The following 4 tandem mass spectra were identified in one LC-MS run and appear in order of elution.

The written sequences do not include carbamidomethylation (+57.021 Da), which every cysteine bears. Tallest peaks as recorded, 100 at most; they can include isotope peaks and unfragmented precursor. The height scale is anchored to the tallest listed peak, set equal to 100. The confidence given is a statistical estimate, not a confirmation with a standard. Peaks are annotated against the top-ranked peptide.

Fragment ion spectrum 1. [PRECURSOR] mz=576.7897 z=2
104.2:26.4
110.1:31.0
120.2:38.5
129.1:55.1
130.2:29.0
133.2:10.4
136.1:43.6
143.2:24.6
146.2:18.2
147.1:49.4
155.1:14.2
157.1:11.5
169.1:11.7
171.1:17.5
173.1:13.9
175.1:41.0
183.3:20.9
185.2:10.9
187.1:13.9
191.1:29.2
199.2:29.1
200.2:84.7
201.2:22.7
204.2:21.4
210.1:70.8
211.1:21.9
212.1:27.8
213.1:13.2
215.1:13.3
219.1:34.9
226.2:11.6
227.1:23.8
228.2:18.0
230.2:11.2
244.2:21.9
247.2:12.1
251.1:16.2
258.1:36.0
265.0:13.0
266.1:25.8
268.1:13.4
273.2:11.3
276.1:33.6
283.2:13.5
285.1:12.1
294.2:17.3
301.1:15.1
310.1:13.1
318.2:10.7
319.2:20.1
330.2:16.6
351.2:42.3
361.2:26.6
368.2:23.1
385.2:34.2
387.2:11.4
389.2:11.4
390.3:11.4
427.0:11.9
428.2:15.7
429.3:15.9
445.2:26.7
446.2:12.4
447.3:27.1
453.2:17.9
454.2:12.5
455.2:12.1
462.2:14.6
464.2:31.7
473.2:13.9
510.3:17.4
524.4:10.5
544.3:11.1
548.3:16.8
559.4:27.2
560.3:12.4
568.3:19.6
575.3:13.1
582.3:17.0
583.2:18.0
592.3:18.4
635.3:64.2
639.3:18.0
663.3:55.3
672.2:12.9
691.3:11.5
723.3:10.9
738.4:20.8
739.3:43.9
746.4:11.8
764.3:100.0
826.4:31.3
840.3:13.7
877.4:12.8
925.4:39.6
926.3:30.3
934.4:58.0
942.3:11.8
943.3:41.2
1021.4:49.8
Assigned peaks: 175.1 y1; 385.2 y3; 548.3 y4; 635.3 y5; 318.2 y5^2+; 764.3 y6; 877.4 y7; 934.4 y8; 1021.4 y9; 219.1 b2; 276.1 b3; 389.2 b4; 157.1 y1-H2O; 368.2 y3-NH3; 746.4 y6-H2O; 258.1 b3-H2O; 191.1 a2; 361.2 a4; 136.1 immonium Y
Peptide call: MSGIESYPLR
Probability: 99%
Alternative assignments: none close
Mods: none
Molecular formula: C50H81N13O16S
Calculated monoisotopic mass: 1151.5645 Da
Backbone bonds with an ion: 8 of 9
Precursor neutral mass: 1151.565 Da

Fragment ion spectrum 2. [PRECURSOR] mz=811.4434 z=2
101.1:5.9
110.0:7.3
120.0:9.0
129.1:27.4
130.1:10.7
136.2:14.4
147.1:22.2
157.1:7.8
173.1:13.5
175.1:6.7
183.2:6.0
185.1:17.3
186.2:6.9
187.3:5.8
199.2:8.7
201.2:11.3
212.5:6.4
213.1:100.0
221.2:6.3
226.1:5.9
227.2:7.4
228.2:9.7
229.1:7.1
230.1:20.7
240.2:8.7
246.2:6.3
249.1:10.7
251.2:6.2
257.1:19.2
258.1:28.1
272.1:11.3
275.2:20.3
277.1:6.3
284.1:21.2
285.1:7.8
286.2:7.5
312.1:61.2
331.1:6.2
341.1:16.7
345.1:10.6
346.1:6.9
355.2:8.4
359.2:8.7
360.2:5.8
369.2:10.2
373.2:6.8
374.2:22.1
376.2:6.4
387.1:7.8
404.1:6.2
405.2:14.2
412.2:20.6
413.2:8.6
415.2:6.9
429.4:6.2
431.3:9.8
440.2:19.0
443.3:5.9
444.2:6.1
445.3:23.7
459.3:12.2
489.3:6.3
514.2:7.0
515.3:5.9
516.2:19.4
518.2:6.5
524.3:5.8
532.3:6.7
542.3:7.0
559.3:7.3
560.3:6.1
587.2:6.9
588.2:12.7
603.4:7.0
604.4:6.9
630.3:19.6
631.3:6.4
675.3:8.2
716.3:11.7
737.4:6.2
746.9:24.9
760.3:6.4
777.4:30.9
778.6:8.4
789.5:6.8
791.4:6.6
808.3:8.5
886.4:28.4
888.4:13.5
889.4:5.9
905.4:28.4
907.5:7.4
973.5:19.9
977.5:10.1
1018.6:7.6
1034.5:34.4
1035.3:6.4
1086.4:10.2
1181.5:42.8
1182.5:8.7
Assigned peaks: 147.1 y1; 675.3 y7; 789.5 y9; 886.4 y10; 973.5 y11; 1086.4 y12; 173.1 b2; 373.2 b4; 1018.6 b11; 129.1 y1-H2O; 443.3 y4-NH3; 587.2 y6-NH3; 355.2 b4-H2O; 518.2 b5-H2O; 258.1 a3; 345.1 a4; 136.2 immonium Y
Peptide call: TALSYLSPGGAGSLLSK
Probability: 90%
Alternative assignments: none close
Mods: none
Molecular formula: C72H120N18O24
Calculated monoisotopic mass: 1620.8723 Da
Backbone bonds with an ion: 9 of 16
Precursor neutral mass: 1620.872 Da

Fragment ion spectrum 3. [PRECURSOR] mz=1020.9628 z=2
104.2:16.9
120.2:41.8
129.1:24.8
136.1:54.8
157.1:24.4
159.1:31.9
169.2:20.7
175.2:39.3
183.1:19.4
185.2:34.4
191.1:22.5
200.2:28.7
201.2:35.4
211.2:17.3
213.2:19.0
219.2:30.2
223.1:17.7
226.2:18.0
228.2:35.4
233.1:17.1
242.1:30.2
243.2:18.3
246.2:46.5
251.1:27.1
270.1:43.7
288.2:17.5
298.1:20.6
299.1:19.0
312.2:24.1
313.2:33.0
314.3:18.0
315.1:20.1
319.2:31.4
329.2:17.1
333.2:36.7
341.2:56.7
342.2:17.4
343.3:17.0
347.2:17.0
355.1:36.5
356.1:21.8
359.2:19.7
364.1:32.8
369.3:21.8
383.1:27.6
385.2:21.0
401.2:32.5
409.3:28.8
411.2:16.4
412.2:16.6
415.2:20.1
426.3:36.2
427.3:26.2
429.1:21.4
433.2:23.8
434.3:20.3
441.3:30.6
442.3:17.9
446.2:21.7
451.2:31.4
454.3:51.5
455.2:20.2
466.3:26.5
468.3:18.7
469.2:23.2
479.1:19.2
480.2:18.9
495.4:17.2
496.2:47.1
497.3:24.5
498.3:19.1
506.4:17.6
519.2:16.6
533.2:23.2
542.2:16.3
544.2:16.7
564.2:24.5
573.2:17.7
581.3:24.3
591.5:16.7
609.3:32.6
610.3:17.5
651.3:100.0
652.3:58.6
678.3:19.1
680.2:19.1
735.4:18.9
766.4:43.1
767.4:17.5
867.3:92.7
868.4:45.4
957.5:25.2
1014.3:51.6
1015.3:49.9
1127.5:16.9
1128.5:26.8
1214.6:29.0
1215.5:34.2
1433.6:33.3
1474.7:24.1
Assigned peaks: 175.2 y1; 333.2 y3; 201.2 b2; 359.2 b4; 1474.7 b14; 157.1 y1-H2O; 315.1 y3-H2O; 183.1 b2-H2O; 341.2 b4-H2O; 680.2 b7-H2O; 468.3 a5; 496.2 y4 or b5; 136.1 immonium Y
Peptide call: VTASHTTAM(ox)HSYNGAYASR
Probability: 90%
Alternative assignments: none close
Mods: oxidation on M9
Molecular formula: C85H129N27O30S
Calculated monoisotopic mass: 2039.9119 Da
Backbone bonds with an ion: 5 of 18
Precursor neutral mass: 2039.911 Da

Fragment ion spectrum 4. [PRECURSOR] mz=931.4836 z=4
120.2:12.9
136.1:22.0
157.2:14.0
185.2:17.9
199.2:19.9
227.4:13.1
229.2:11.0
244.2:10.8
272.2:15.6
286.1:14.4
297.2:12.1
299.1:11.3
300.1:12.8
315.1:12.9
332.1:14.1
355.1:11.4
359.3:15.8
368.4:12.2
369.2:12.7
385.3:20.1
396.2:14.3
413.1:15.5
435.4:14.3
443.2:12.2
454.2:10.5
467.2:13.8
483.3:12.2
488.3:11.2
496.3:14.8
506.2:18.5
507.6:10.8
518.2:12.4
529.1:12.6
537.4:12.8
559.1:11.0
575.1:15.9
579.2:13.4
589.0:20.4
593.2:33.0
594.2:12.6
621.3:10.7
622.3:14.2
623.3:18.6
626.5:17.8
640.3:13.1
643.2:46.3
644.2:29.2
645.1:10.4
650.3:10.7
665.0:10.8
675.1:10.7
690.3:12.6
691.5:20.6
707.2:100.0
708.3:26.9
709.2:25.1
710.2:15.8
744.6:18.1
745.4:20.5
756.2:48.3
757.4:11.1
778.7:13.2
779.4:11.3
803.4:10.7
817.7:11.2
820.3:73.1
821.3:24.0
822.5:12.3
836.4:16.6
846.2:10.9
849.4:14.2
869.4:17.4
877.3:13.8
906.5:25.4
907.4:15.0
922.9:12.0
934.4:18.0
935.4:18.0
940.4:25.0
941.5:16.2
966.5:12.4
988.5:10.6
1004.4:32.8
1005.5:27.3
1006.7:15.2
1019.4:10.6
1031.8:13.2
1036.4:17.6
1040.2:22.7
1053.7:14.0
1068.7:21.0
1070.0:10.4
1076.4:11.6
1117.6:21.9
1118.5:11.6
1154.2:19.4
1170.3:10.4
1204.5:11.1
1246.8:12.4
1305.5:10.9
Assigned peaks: 272.2 y2; 359.3 y3; 506.2 y4; 593.2 y5; 297.2 y5^2+; 707.2 y6; 820.3 y7; 1004.4 y9; 1117.6 y10; 1040.2 y18^2+; 1068.7 y19^2+; 300.1 b4; 413.1 b5; 640.3 b8; 622.3 b8-H2O; 136.1 immonium Y; 594.2 y5 isotope; 708.3 y6 isotope; 821.3 y7 isotope; 1118.5 y10 isotope
Peptide call: AGNGLGGLSTM(ox)LSEIAVGYDNSLKQLLAILNSM(ox)SPR
Probability: 90%
Alternative assignments: none close
Mods: oxidation on M11 and oxidation on M33
Molecular formula: C159H268N44O54S2
Calculated monoisotopic mass: 3721.9019 Da
Backbone bonds with an ion: 13 of 35
Precursor neutral mass: 3721.905 Da

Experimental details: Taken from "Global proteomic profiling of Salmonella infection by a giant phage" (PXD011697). The origin of the sample is Salmonella phage SPN3US. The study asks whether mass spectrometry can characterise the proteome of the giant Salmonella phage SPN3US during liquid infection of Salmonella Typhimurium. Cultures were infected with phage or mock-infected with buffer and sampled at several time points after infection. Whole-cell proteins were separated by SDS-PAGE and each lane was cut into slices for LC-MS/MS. Experimental condition: material: cells; medium: M9CA medium with glucose. Digestion of the proteins employed trypsin. The peptides were measured on Orbitrap Fusion Lumos. Fragment m/z values are accurate only to about 0.5.